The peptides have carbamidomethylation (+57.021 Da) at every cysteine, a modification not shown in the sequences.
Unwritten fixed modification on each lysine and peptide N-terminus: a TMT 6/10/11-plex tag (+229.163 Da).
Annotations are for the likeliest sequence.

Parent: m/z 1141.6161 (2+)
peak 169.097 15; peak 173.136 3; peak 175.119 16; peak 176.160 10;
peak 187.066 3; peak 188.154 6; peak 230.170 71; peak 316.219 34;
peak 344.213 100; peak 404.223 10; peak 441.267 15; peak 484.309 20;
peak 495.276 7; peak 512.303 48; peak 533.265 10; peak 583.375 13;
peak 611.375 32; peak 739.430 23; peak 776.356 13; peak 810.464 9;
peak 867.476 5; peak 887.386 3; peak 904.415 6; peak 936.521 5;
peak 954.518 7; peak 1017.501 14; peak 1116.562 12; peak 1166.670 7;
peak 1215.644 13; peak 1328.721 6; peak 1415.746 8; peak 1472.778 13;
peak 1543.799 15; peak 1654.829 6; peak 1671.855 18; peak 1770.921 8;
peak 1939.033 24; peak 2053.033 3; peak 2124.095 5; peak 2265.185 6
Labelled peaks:
PA internal 169.097
y1 175.119
tag ion 230.170
a1 316.219
b1 344.213
y3 404.223
b2 441.267
a3 484.309
b3-NH3 495.276
b3 512.303
y4 533.265
a4 583.375
b4 611.375
b5 739.430
y7 776.356
b6 810.464
b7 867.476
y8-NH3 887.386
y8 904.415
b8-H2O 936.521
b8 954.518
y9 1017.501
y10 1116.562
b10 1166.670
y11 1215.644
y12 1328.721
y13 1415.746
y14 1472.778
y15 1543.799
y16-NH3 1654.829
y16 1671.855
y17 1770.921
y19 1939.033
Rank 1: NPAVQAGSIVVLQGGEETQR, probability 0.99
PTMs: only the fixed ones
Chemical formula: C94[13C]4H165N28[15N]O33
Monoisotopic mass: 2281.2229 Da
Intensity explained: 94%
Bonds covered: 16 of 19
Source protein: Xaa-Pro dipeptidase (PEPD, P12955)
Position in protein: 37-56
Neutral mass: 2281.218 Da

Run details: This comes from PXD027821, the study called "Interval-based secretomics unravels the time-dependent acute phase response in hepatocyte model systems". Origin (species): Homo sapiens. The proteins had been digested by trypsin. The instrument was Q Exactive.